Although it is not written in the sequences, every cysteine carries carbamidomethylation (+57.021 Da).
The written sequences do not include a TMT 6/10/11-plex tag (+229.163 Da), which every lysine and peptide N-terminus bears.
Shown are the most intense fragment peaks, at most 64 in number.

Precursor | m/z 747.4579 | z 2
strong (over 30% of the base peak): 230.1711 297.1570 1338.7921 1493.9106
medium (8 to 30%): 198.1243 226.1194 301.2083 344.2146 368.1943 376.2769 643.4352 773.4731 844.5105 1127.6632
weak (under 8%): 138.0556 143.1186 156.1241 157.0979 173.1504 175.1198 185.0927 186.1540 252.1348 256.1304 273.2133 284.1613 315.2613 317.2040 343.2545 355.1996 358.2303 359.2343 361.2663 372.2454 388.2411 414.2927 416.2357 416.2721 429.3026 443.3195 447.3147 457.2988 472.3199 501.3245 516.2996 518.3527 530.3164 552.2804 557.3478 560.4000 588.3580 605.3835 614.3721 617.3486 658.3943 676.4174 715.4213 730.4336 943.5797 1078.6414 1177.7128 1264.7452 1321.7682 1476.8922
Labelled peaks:
376.28  y1
1078.64  y5
1177.71  y6
317.20  b1
416.27  b2
530.32  b3
1493.91  prec
230.17  tag ion
Peptide call: SVNCAKK 25%
Neutral mass: 1492.901 Da

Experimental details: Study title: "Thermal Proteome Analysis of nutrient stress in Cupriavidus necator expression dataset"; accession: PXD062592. Sampled organism(s): Cupriavidus necator H16. Experimental condition: strain: H16; material: cells. The digesting enzyme was trypsin. Tandem mass spectra were obtained on Q Exactive. Note that fragments of known charge are reported as if singly charged.